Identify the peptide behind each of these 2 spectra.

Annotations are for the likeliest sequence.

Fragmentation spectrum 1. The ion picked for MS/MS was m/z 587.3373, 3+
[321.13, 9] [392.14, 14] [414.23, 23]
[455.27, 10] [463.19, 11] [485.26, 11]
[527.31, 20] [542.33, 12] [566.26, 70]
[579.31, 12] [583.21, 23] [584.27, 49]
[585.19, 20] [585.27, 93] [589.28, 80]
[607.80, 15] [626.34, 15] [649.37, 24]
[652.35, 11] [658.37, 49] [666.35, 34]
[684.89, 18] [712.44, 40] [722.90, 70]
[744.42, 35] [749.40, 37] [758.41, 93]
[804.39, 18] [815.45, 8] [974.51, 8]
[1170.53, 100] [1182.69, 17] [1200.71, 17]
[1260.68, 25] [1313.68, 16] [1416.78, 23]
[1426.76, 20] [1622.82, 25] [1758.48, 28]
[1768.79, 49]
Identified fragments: 414.23 is b_4, 542.33 is b_5, 712.44 is b_7, 527.31 is b_10^2+, 1200.71 is b_11, 658.37 is b_12^2+, 722.90 is b_13^2+, 758.41 is b_14^2+, 1182.69 is b_11-H2O, 649.37 is b_12-H2O^2+, 1426.76 is b_13-H2O, 749.40 is b_14-H2O^2+, 392.14 is int. FDE
Likeliest peptide: ALTQKGLKNVFDEAIL
Probability correct: 98%
Close rivals: none found
Chemical formula: C80H134N20O24; Bond coverage: 8 of 15; Protein match: Cell division control protein 42 homolog (Cadr_000013382, A0A5N4DCX7); Protein positions: 159-174; Organism: Camelus dromedarius

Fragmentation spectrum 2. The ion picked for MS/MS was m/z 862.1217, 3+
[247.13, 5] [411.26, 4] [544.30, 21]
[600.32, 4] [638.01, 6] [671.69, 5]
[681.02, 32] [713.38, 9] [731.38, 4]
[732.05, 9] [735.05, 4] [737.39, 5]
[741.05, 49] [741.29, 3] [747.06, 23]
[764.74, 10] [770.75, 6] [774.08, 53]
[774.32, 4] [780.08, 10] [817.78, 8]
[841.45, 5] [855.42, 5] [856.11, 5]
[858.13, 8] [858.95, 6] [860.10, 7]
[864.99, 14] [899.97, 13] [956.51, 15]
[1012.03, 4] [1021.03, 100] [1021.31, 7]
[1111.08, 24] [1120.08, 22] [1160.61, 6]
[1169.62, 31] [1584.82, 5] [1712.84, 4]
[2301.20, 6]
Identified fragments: 247.13 is y_2, 544.30 is y_5, 737.39 is y_13^2+, 1584.82 is b_15, 899.97 is b_17^2+, 956.51 is b_18^2+, 1021.03 is b_19^2+, 1120.08 is b_21^2+, 1169.62 is b_22^2+, 1012.03 is b_19-H2O^2+, 1111.08 is b_21-H2O^2+, 1160.61 is b_22-H2O^2+, 856.11 is p-H2O^3+, 411.26 is int. PTVI
Likeliest peptide: FSETGAGKHVPRAVFVDLEPTVID
Probability correct: 90%
Close rivals: none found
Chemical formula: C117H182N30O36; Bond coverage: 7 of 23

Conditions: The material is from Camelus dromedarius. Supraoptic nucleus extracted in aqueous 2,5-dihydroxybenzoic acid; extracts pooled by season, fractionated on C18 HPLC (HFBA) every 2 min; selected fractions analysed by nano-LC (PepMap C18, formic acid/acetonitrile) MS/MS on Bruker Impact HD with CaptiveSpray. Sample conditions: run type: fraction series; material: supraoptic nucleus; setting: summer; extract: aqueous 2,5-dihydroxybenzoic acid extract, C18 HPLC fraction. Prep note: protease digestion skipped. Source instrument: impact HD.